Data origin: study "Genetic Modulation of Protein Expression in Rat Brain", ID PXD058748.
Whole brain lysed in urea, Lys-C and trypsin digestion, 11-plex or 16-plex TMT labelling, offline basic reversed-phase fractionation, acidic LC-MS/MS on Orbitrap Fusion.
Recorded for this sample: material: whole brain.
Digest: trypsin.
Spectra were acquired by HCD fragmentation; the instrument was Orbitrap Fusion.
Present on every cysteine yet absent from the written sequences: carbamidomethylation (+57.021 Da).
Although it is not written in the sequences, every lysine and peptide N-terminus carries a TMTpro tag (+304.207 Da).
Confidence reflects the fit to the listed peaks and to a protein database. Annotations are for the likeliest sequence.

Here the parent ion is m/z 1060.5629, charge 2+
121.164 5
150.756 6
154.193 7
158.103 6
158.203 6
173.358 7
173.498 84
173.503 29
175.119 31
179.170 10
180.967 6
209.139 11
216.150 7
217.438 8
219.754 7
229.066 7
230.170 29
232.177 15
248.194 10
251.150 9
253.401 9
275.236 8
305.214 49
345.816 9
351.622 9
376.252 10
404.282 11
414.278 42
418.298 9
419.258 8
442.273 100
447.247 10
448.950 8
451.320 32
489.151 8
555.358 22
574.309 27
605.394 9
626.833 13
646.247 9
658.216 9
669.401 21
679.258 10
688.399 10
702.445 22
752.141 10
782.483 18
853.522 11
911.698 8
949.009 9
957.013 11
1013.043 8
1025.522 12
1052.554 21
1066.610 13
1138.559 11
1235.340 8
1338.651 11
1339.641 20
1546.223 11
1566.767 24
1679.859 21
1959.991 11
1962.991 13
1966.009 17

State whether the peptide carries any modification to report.
No modification to report.

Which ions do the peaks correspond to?
175.119,y1
574.309,y4
1138.559,y9
1338.651,y11
442.273,b1
555.358,b2
669.401,b3
782.483,b4
853.522,b5
626.833,b9-H2O^2+
414.278,a1
305.214,intact tag

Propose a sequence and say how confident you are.
#1 HLNLAENSSYIHVYR 99%

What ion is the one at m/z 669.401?
The identity of the m/z 669.401 peak is b3: the first 3 residues (HLN), charge 1+.

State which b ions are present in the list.
b1, b2, b3, b4 and b5.

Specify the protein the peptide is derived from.
Protein kinase C and casein kinase substrate in neurons protein 1 (Pacsin1, Q9Z0W5), residues 252 to 266.

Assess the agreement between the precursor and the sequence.
The m/z should be 1060.5640 in theory, so the error is -1.1 ppm.